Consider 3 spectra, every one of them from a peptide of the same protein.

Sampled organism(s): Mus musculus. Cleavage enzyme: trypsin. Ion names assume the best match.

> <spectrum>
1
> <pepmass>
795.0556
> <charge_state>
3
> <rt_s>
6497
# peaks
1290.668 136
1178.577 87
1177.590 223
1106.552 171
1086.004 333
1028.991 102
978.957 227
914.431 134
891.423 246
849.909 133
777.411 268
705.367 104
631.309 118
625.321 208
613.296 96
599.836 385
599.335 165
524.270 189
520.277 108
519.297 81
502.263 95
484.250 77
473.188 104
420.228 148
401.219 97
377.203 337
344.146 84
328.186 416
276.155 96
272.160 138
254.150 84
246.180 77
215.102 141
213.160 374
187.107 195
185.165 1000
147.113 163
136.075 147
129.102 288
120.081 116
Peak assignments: 129.102 y1-H2O | 136.075 imm(Y) | 147.113 y1 | 185.165 a2 | 187.107 internal VD-CO | 213.160 b2 | 215.102 internal VD | 246.180 y2 | 254.150 internal LAS-H2O | 272.160 internal LAS | 328.186 b3 | 344.146 internal DVE | 420.228 y3 | 473.188 internal DVEE | 519.297 y4 | 631.309 y5-NH3 | 705.367 y6 | 849.909 y15^2 | 891.423 y8 | 914.431 y16^2 | 978.957 y17^2 | 1086.004 y19^2 | 1106.552 y10 | 1177.590 y11 | 1290.668 y12
ID: LVDVEEMNYLASKGEGEVC[Propionamide]VK 90%

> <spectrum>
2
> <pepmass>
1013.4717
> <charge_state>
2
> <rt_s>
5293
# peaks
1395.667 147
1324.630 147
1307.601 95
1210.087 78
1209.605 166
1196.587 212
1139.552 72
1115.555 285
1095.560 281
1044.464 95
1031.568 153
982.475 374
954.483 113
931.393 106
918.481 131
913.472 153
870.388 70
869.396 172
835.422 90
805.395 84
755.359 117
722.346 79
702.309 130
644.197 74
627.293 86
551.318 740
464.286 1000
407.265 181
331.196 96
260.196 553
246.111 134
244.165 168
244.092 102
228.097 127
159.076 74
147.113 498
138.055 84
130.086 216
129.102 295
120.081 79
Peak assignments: 120.081 imm(F) | 129.102 y1-H2O | 130.086 y1-NH3 | 147.113 y1 | 260.196 y2 | 407.265 y3 | 464.286 y4 | 551.318 y5 | 627.293 b6 | 702.309 y6 | 805.395 b8-CH4SO | 869.396 b8 | 918.481 b9-CH4SO | 954.483 a9 | 982.475 b9 | 1031.568 b10-CH4SO | 1044.464 y9 | 1095.560 b10 | 1209.605 b11 | 1307.601 b12-NH3 | 1324.630 b12
ID: GAM[Oxidation]ITHQNIINDC[Trioxidation]SGFIK 85%; or GAMITH[Oxidation]QNIINDC[Trioxidation]SGFIK 5%
The peaks do not settle the modification site.

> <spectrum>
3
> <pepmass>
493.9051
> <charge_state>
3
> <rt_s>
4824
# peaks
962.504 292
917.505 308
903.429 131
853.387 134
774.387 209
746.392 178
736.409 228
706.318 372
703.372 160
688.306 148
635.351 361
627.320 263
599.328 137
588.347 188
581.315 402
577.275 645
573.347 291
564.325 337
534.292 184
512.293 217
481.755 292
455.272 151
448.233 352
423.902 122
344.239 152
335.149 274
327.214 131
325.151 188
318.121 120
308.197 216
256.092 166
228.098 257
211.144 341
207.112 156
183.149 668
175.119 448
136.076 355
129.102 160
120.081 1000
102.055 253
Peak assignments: 102.055 imm(E) | 120.081 imm(F) | 175.119 y1 | 318.121 y2-NH3 | 327.214 b3 | 335.149 y2 | 448.233 y3 | 455.272 b4 | 512.293 b5 | 577.275 y4 | 599.328 a6 | 627.320 b6 | 688.306 y5-H2O | 706.318 y5 | 746.392 a7 | 774.387 b7 | 853.387 y6 | 903.429 b8
ID: RGLQGS[Formyl]FEELC[Carbamidomethyl]R 90%

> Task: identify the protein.
Long-chain-fatty-acid--CoA ligase 1 (Acsl1, P41216).

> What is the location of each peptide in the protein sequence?
GAMITHQNIINDCSGFIK (286-303), LVDVEEMNYLASKGEGEVCVK (492-512), RGLQGSFEELCR (616-627).

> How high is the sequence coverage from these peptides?
They cover 7% of the protein, 51 of its 699 residues.